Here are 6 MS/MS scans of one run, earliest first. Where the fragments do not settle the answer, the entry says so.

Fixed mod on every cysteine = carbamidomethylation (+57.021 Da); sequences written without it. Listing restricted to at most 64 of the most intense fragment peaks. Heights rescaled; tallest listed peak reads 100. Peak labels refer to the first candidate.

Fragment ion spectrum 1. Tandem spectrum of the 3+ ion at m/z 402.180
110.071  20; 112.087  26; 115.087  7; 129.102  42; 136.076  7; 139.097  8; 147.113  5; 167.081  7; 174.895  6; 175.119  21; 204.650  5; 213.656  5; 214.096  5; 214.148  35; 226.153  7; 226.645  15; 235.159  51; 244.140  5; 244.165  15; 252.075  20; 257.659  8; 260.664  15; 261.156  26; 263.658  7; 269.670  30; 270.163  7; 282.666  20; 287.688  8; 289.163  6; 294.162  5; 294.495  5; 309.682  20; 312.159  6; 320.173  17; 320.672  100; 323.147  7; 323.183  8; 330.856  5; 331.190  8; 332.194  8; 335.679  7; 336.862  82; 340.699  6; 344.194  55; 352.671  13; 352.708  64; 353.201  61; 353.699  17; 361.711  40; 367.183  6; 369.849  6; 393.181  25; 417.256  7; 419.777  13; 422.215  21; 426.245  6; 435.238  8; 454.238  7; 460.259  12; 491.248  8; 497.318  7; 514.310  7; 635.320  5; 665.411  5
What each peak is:
112.09: immonium R-NH3
129.10: y1-H2O
147.11: y1
244.14: b2
257.66: y5²⁺
417.26: y4
426.25: b4-H3PO4
514.31: y5
Best hit: RSS[Phospho]LS[Phospho]PGRGK
Assignment confidence: more likely than not, 80%
Alternatives: RS[Phospho]SLS[Phospho]PGRGK [less likely, 10%]
Same sequence; the site is what is uncertain.

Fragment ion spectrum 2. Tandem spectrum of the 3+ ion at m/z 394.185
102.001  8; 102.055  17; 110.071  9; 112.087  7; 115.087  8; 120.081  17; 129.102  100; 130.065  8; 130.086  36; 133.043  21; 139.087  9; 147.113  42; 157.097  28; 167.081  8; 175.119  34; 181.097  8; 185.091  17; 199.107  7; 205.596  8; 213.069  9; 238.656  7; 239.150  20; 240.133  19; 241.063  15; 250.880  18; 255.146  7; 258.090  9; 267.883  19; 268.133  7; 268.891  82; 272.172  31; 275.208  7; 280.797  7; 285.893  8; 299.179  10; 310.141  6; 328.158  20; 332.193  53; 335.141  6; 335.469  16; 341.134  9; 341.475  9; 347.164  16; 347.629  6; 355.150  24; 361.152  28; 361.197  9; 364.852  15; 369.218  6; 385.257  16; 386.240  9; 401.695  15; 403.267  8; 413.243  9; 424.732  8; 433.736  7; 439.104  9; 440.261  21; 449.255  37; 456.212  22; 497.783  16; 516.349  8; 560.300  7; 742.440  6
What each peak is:
102.06: immonium E
129.10: y1-H2O
130.09: y1-NH3
133.04: a1
147.11: y1
258.09: b2
275.21: y2
385.26: y3-H2O
386.24: y3-NH3
403.27: y3
413.24: y7-H3PO4²⁺
439.10: b3
516.35: y4
742.44: y6
Best hit: CPT[Phospho]PEIQKK
Assignment confidence: almost certain, 99%

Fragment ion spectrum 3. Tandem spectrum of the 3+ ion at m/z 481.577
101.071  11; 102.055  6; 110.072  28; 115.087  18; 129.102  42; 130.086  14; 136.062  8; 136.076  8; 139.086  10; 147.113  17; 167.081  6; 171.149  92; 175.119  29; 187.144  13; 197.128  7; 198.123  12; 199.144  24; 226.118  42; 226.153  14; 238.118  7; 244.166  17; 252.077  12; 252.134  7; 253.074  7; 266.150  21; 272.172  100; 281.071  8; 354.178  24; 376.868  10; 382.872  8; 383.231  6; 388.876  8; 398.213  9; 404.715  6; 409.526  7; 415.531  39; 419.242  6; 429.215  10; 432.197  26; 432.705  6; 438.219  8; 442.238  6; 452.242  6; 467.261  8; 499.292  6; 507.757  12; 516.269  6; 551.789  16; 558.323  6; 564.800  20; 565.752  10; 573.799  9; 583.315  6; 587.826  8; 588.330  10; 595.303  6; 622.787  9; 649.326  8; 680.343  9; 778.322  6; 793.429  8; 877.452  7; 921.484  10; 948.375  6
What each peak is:
101.07: immonium Q
110.07: immonium H
171.15: a2
175.12: y1
199.14: b2
272.17: y2
354.18: PQQ internal
415.53: y10³⁺
442.24: y4-H3PO4
467.26: PQQI internal
565.75: y9-NH3²⁺
573.80: y10-H3PO4²⁺
622.79: y10²⁺
680.34: y6-H3PO4
778.32: y6
793.43: y7-H3PO4
921.48: y8-H3PO4
Best hit: VVPQQITHTS[Phospho]PR
Assignment confidence: more likely than not, 80%
Alternatives: VVPQQITHT[Phospho]SPR [less likely, 10%]; VVPQQIT[Phospho]HTSPR [less likely, 5%]
Same sequence; the site is what is uncertain.

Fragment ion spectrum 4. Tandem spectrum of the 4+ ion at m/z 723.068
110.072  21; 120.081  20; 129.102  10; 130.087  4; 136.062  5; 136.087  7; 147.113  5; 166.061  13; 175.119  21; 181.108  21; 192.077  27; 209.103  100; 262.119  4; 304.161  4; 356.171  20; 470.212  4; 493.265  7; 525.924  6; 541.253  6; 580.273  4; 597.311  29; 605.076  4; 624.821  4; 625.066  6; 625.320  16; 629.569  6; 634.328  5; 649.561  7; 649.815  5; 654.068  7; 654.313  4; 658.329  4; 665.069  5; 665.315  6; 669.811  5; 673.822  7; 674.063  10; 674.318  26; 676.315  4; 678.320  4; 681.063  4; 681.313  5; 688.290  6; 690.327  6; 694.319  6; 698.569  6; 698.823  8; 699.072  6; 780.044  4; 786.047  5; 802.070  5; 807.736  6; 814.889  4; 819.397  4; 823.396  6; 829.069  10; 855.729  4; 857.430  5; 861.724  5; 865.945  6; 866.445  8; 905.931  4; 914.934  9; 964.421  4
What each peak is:
110.07: immonium H
120.08: immonium F
175.12: y1
181.11: a2
209.10: b2
262.12: FN internal
356.17: b3
470.21: b4
525.92: y13³⁺
541.25: b5
597.31: y5
688.29: b6
698.57: precursor-H3PO4⁴⁺
698.82: precursor-H3PO4⁴⁺ 13C
699.07: precursor-H3PO4⁴⁺ 13C2
914.93: y16-H3PO4²⁺
Best hit: AHFNAM[Oxidation]FQPSS[Phospho]PTRRPGFS[Phospho]PTSHR
Assignment confidence: about even, 50%
Alternatives: AHFNAM[Oxidation]FQPS[Phospho]SPTRRPGFS[Phospho]PTSHR [less likely, 15%]; AHFNAM[Oxidation]FQPS[Phospho]S[Phospho]PTRRPGFSPTSHR [less likely, 10%]
Same sequence; the site is what is uncertain.

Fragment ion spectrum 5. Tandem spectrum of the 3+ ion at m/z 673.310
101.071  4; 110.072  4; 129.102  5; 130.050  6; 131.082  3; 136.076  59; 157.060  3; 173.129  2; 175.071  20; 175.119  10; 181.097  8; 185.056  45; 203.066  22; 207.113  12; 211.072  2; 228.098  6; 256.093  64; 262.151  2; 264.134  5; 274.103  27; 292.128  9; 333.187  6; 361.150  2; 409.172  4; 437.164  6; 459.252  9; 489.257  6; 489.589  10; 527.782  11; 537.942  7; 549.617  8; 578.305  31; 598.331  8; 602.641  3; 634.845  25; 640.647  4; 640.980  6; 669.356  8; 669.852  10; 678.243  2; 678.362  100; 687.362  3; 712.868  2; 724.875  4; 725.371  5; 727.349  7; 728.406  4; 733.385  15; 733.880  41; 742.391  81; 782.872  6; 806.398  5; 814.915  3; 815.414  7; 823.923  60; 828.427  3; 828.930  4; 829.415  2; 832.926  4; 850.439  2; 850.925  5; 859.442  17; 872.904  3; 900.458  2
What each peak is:
101.07: immonium Q
110.07: immonium H
136.08: immonium Y
175.07: a2
175.12: y1
185.06: b2-H2O
203.07: b2
256.09: b3-H2O
262.15: y2
264.13: YQ-CO internal
274.10: b3
292.13: YQ internal
333.19: y3
409.17: a4
437.16: b4
459.25: y8-H3PO4²⁺
527.78: y9-H3PO4²⁺
578.31: y10-H3PO4²⁺
598.33: y6-H3PO4
634.85: y11-H3PO4²⁺
640.65: precursor-H3PO4³⁺
640.98: precursor-H3PO4³⁺ 13C
678.36: y12-H3PO4²⁺
727.35: y12²⁺
742.39: y13-H3PO4²⁺
782.87: y13-NH3²⁺
823.92: y14-H3PO4²⁺
859.44: y15-H3PO4²⁺
872.90: y14²⁺
Best hit: DSAYQSITHYRPVS[Phospho]ASR
Assignment confidence: almost certain, 98%

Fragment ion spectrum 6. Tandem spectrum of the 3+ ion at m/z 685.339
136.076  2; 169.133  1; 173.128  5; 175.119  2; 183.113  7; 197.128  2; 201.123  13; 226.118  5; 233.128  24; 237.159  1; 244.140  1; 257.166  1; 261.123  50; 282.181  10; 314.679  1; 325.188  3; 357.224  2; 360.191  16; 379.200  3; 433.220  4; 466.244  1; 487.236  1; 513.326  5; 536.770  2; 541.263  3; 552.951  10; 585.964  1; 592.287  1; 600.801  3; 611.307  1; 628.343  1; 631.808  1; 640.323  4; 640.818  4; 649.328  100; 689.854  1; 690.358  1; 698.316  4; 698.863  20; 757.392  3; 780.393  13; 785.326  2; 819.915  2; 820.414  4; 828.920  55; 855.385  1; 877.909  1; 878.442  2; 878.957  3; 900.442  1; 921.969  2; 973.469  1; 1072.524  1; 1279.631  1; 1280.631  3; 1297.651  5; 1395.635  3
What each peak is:
136.08: immonium Y
169.13: VP-CO internal
173.13: a2
175.12: y1
183.11: b2-H2O
197.13: VP internal
201.12: b2
226.12: PQ internal
233.13: PY-CO internal
244.14: y2-H3PO4
257.17: y4-H3PO4²⁺
261.12: PY internal
282.18: b3-H2O
314.68: y5-H3PO4²⁺
325.19: VPQ internal
357.22: y3-H3PO4
360.19: VPY internal
379.20: y6-H3PO4²⁺
487.24: y8-H3PO4²⁺
513.33: y4-H3PO4
536.77: y9-H3PO4²⁺
541.26: PQVTD internal
600.80: y10-H3PO4²⁺
611.31: y4
649.33: y11-H3PO4²⁺
698.32: y11²⁺
698.86: y12-H3PO4²⁺
757.39: y6-H3PO4
780.39: y13-H3PO4²⁺
828.92: y14-H3PO4²⁺
877.91: y14²⁺
921.97: y16-H3PO4²⁺
973.47: y8-H3PO4
1297.65: y11-H3PO4
1395.64: y11
Best hit: LSVPYVPQVTDEDRLS[Phospho]R
Assignment confidence: almost certain, 99%

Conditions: The sample was prepared from Homo sapiens. Conditions of this sample: health: multiple myeloma; strain: MM.1S; extract: phosphopeptide enrichment (Fe3+-IMAC). The peptides come from proteins digested with trypsin. The instrument was Q Exactive Plus, and the fragmentation method was HCD.